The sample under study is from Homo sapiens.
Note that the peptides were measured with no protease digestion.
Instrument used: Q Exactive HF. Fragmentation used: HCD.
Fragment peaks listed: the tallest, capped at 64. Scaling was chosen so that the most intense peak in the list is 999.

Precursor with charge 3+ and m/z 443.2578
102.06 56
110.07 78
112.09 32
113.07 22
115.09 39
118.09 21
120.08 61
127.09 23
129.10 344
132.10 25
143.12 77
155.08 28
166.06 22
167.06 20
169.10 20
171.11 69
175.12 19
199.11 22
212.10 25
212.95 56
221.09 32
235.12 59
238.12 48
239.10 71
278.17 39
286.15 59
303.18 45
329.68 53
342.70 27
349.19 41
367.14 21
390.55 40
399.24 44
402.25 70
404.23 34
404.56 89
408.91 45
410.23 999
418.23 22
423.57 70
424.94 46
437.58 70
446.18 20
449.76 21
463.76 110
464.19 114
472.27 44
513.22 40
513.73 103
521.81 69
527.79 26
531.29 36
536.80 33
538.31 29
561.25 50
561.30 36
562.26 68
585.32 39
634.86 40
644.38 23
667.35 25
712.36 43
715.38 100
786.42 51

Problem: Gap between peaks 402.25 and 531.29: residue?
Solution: The gap equals 129.04 and corresponds to glutamate (E), which has a residue mass of 129.04.

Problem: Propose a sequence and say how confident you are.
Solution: RELRELEQRV - confident

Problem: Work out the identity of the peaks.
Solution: E immonium (102.06) | R-NH3 immonium (112.09) | y1+ (118.09) | b4++ (278.17) | b2+ (286.15) | b5++ (342.70) | b3+ (399.24) | y3+ (402.25) | p-NH3+++ (437.58) | b7++ (463.76) | y8++ (521.81) | b8++ (527.79) | y4+ (531.29) | b4-NH3+ (538.31) | y5+ (644.38) | b5-NH3+ (667.35)